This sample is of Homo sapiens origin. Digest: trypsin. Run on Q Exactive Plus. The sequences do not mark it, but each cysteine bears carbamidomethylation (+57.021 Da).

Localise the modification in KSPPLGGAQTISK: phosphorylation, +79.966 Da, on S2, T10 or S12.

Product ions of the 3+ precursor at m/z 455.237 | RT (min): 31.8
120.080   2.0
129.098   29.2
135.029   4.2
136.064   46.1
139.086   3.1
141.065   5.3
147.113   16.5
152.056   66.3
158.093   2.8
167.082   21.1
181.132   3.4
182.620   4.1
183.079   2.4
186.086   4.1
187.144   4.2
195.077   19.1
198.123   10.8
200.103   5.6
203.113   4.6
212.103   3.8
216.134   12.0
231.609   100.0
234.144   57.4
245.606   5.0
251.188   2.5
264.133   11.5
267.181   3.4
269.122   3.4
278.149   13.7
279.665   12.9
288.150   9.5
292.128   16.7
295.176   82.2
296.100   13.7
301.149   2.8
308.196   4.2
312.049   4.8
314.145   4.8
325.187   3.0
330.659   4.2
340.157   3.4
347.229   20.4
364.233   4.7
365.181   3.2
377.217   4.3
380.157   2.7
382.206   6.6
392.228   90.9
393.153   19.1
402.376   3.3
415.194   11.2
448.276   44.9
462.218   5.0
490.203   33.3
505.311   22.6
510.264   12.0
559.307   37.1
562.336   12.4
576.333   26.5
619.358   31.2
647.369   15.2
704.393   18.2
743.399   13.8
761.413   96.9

Compatible with y4+ at 448.276, b4+ at 490.203 and y8+ at 761.413: S2. Not compatible: T10. On the basis of y2+ at 234.144, y4+ at 448.276 and y8+ at 761.413, the site that fits is S2, not S12. The peptide is KS[+79.9663]PPLGGAQTISK, with the modification on S2.

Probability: 99%
Peak annotations: y1+ (147.113) | y2+ (234.144) | y3+ (347.229) | y4+ (448.276) | y5+ (576.333) | y6+ (647.369) | y7+ (704.393) | y8+ (761.413) | b2+ (296.100) | b3+ (393.153) | b4+ (490.203) | b4++ (245.606) | b6++ (330.659) | y2-H2O+ (216.134) | y5-NH3+ (559.307) | y5-H2O++ (279.665) | y8-H2O+ (743.399) | b2-H3PO4+ (198.123) | b3-H3PO4+ (295.176) | b4-H3PO4+ (392.228) | b5-H3PO4+ (505.311) | b6-H3PO4+ (562.336) | b7-H3PO4+ (619.358) | int. GGA (186.086) | int. AQ (200.103) | int. AQT (301.149) | int. PPL (308.196) | int. GGAQ (314.145) | int. PLGG (325.187)